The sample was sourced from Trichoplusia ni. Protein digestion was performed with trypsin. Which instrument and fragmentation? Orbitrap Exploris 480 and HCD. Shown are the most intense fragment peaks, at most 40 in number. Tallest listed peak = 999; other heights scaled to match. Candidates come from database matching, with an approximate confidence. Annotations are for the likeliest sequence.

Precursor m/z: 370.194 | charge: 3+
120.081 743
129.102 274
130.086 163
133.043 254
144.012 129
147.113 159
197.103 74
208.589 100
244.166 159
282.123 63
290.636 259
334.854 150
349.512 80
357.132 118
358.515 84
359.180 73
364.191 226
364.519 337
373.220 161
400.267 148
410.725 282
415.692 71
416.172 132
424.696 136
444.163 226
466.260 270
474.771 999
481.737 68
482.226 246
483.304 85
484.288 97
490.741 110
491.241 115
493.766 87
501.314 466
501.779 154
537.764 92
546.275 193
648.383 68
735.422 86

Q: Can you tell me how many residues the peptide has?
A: It contains 9 residues.

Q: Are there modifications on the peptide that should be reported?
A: Yes. To report: carbamidomethylation on C1.

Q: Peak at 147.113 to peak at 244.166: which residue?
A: Observed 97.053, residue mass 97.053, matched to proline (P).

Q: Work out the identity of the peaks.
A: {"y1": 147.11, "y2": 244.17, "y3": 400.27, "y4": 501.31, "y5": 648.38, "y6": 735.42, "y8 2+": 474.77, "b8 2+": 481.74, "y1-H2O": 129.10, "y1-NH3": 130.09, "y4-H2O": 483.30, "y4-NH3": 484.29, "y8-NH3 2+": 466.26, "b3-NH3": 357.13, "b4-NH3": 444.16, "b7-NH3 2+": 424.70, "a1": 133.04, "precursor-H2O 3+": 364.19, "precursor-NH3 3+": 364.52, "F immonium": 120.08}

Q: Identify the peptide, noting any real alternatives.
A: C[Carbamidomethyl]GRSFTRPK [very strong, 99%]